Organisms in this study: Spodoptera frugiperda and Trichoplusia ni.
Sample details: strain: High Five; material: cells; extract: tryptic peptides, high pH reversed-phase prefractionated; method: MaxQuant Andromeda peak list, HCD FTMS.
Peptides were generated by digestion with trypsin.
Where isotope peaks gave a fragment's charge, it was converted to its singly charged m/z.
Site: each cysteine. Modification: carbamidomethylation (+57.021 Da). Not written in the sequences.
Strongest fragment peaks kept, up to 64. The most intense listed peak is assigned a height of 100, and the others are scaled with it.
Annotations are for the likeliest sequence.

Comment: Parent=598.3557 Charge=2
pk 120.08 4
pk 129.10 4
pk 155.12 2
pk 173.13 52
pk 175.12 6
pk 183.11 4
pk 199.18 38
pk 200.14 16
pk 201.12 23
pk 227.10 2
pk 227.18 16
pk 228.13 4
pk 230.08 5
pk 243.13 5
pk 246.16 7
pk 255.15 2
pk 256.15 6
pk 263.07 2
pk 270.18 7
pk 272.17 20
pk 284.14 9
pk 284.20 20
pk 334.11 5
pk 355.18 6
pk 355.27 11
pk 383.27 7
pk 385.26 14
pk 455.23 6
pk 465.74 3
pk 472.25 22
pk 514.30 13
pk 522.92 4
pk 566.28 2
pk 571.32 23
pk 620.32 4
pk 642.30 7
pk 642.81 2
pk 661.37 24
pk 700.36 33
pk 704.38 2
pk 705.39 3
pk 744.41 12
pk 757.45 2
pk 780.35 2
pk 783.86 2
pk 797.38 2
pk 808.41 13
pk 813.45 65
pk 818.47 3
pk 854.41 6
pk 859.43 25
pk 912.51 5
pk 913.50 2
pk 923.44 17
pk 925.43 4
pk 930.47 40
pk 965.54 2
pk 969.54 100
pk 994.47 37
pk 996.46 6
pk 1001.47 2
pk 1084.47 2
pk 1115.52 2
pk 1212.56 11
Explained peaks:
y9 969.54
y7 813.45
a2 199.18
y6 700.36
y5 571.32
y4 472.25
b3 284.20
b2 227.18
a4 355.27
y2 246.16
b4 383.27
int IGV 270.18
y4-NH3 455.23
y1 175.12
y8 912.51
int LE 243.13
int PE 227.10
Candidate peptides: {"LIGVLEVPEAR": 0.99}
Molecular formula: C54H94N14O16
Precursor mass error: -0.3 ppm
Matched intensity: 46%
Cleavages seen: 8 of 10
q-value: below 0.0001
Neutral mass: 1194.697 Da
Order taken from the database: P8-E9